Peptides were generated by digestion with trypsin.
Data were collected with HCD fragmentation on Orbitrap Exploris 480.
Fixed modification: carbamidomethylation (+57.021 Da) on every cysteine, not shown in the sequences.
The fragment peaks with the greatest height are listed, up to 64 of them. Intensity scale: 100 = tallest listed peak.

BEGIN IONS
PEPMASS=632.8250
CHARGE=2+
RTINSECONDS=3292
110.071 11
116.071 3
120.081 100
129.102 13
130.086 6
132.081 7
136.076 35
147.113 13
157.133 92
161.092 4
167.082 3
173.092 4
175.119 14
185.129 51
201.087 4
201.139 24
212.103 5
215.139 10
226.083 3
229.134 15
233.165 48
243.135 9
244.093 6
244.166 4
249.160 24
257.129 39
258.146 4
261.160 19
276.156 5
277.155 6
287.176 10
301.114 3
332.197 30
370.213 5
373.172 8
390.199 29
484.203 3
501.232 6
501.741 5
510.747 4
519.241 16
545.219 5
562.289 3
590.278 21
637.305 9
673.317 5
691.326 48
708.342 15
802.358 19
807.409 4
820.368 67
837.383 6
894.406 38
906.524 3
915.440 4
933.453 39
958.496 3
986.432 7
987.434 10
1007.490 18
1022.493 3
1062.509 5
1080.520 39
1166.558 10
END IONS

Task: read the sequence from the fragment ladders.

The precursor m/z of 632.8250 at charge 2+ translates to a neutral mass of 1263.635 Da.

The y-ion series, read from the C-terminus, with a start of 19.018 (water plus a proton):
y1 147.113: +128.095 = K
y2 276.156: +129.043 = E
y3 390.199: +114.043 = N
y4 519.241: +129.042 = E
y5 590.278: +71.037 = A
y6 691.326: +101.048 = T
y7 820.368: +129.042 = E
y8 933.453: +113.085 = L/I
y9 1080.520: +147.067 = F
The whole peptide (MH+) lies 184.12 above the last y ion, matching maybe A + L/I; order not shown

b series read N-terminus first; origin at a proton (1.007):
b2 185.129: +184.122 = maybe A + L/I; order not shown
b3 332.197: +147.068 = F

That gives [184.122 Da]FLETAENEK; these steps do not settle the rest. Leu and Ile weigh the same, so both are written L.

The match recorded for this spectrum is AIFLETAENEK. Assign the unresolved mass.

184.122 = AI (calculated 184.121)
Total: 1263.635 Da calculated, 1263.635 Da from the precursor.

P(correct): 99%
Explained peaks: imm. F at 120.081; y1-H2O at 129.102; y1-NH3 at 130.086; y1 at 147.113; a2 at 157.133; int(TA) at 173.092; b2 at 185.129; int(AE) at 201.087; int(LE-CO) at 215.139; int(EN-H2O) at 226.083; int(IF-CO) at 233.165; int(LE) at 243.135; int(EN) at 244.093; y2-H2O at 258.146; int(IF) at 261.160; y2 at 276.156; b3 at 332.197; y3-NH3 at 373.172; y3 at 390.199; y4-H2O at 501.232; y4 at 519.241; y5 at 590.278; y6-H2O at 673.317; y6 at 691.326; y7-H2O at 802.358; y7 at 820.368; y8-H2O at 915.440; y8 at 933.453; y9-H2O at 1062.509; y9 at 1080.520